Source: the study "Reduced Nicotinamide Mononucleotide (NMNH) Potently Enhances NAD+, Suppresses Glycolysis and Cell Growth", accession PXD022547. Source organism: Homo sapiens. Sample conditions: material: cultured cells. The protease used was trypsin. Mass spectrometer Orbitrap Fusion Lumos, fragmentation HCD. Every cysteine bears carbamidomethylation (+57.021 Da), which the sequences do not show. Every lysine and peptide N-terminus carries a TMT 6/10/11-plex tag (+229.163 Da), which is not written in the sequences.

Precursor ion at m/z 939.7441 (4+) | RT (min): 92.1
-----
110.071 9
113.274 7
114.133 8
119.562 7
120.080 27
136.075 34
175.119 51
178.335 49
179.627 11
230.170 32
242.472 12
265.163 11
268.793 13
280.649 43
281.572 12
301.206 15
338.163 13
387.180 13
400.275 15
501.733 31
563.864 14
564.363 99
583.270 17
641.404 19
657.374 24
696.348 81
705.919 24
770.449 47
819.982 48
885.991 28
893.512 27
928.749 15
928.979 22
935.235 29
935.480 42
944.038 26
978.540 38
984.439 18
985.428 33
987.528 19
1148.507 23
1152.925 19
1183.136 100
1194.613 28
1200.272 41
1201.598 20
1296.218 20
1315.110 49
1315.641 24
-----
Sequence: AVQEIKPGEEVFTSYIDLLYPTEDRNDR (prob. 99%)
Molecular formula: C162[13C]8H265N39[15N]2O54; Theoretical neutral mass: 3754.9460 Da; Share of listed intensity explained: 76%; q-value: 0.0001; Source protein: N-lysine methyltransferase SMYD2 (SMYD2, Q9NRG4); Residues: 226-253; Protein's organism: Homo sapiens
Fragment annotation:
m/z 120.080: imm. F
m/z 136.075: imm. Y
m/z 175.119: y1
m/z 230.170: whole tag
m/z 268.793: y6+++
m/z 280.649: y4++
m/z 301.206: b1
m/z 338.163: y5++
m/z 400.275: b2
m/z 501.733: y8++
m/z 564.363: b6++
m/z 583.270: y9++
m/z 641.404: b8++
m/z 657.374: b4
m/z 696.348: y11++
m/z 705.919: b9++
m/z 770.449: b5
m/z 819.982: b11++
m/z 893.512: b12++
m/z 935.235: parent-H2O++++
m/z 935.480: parent-NH3++++
m/z 944.038: b13++
m/z 978.540: b14-H2O++
m/z 984.439: y8-H2O
m/z 985.428: y8-NH3
m/z 1148.507: y9-NH3
m/z 1183.136: b17++
m/z 1194.613: b27+++
m/z 1296.218: b19++
m/z 1315.110: y22++